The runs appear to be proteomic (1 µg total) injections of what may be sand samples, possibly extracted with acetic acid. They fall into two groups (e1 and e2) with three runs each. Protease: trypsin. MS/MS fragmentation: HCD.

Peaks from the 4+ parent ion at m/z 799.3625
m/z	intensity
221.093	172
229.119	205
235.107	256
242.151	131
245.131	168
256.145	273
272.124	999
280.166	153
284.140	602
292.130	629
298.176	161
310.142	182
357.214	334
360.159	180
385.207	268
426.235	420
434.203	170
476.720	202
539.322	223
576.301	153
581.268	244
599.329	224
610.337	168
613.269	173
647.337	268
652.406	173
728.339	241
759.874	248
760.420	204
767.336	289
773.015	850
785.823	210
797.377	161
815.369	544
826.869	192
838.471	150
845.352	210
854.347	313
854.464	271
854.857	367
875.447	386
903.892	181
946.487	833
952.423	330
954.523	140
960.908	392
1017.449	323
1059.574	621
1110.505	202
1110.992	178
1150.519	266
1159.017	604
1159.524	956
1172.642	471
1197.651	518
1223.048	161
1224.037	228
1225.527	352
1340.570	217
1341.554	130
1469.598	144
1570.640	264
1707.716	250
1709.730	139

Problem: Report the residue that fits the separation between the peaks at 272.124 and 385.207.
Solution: The residue matching the gap of 113.083 is leucine or isoleucine (L/I), residue mass 113.084.

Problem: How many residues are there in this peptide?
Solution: 29 amino acid residues.

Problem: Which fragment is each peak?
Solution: [(434.203, "y4"), (581.268, "y5 +F"), (728.339, "y6 +F"), (815.369, "y7 +S"), (952.423, "y8 +H"), (476.720, "y8^2+"), (1225.527, "y11 +GSE"), (613.269, "y11^2+"), (1340.570, "y12 +D"), (1469.598, "y13 +E"), (1570.640, "y14 +T"), (785.823, "y14^2+"), (1707.716, "y15 +H"), (854.347, "y15^2+"), (903.892, "y16^2+ +V"), (960.908, "y17^2+ +N"), (1017.449, "y18^2+ +I"), (1110.505, "y19^2+ +W"), (1159.017, "y20^2+ +P"), (773.015, "y20^3+"), (1223.048, "y22^2+ +GA"), (272.124, "b3 +GVD"), (385.207, "b4 +L"), (845.352, "y15-H2O^2+"), (1150.519, "y20-NH3^2+"), (357.214, "a4"), (221.093, "YG internal"), (229.119, "DL internal"), (235.107, "AY internal"), (245.131, "LM internal"), (256.145, "PW-CO internal"), (284.140, "PW internal"), (292.130, "AYG internal"), (360.159, "DLM internal"), (610.337, "PWINV internal"), (1159.524, "y20^2+ isotope")]

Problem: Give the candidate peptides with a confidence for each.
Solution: GVDLMAYGAPWINVHTEDGSEHSFFGSDR (confident)

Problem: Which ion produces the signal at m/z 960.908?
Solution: The peak at m/z 960.908 comes from y17^2+, that is, the last 17 residues (NVHTEDGSEHSFFGSDR), charge 2+.

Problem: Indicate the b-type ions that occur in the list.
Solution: b3 and b4.

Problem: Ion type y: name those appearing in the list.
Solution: y4, y5, y6, y7, y8, y11, y12, y13, y14, y15, y16, y17, y18, y19, y20 and y22.

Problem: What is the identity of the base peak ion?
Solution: m/z 272.124 is identified as b3, representing the first 3 residues (GVD), charge 1+.